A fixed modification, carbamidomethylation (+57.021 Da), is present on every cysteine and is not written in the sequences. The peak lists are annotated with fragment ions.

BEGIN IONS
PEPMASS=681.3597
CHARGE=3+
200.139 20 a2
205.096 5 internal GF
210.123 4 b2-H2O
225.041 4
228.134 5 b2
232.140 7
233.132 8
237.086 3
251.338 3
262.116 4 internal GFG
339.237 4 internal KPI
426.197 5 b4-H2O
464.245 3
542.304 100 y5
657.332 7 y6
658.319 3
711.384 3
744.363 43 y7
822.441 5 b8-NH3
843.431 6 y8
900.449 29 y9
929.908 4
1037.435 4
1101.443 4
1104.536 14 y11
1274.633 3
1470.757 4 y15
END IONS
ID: QVTDKPIGVGFGVSDPAQAR, probability 0.90
Elemental formula: C89H144N26O29; Theoretical neutral mass: 2041.0593 Da; Matched intensity: 83%; Source protein: Tryptophan synthase alpha chain (trpA, Q8KX32); Observed mass: 2041.057 Da

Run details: Species listed for the study: Synechococcus sp. and Picosynechococcus sp. PCC 7002. The sample: strain: PCC 7002; material: cells; medium: A+ medium, 37 °C, continuous light; treatment: biotin-phenol 2.5 mM 30 min then H2O2 10 mM 1 min (APEX2 labelling); extract: streptavidin enrichment of biotinylated proteins, on-bead trypsin digest. Protein digestion was performed with trypsin. MS instrument: Q Exactive HF-X. Peaks come from MaxQuant's processed lists, in which most multiply charged fragments are given as 1+.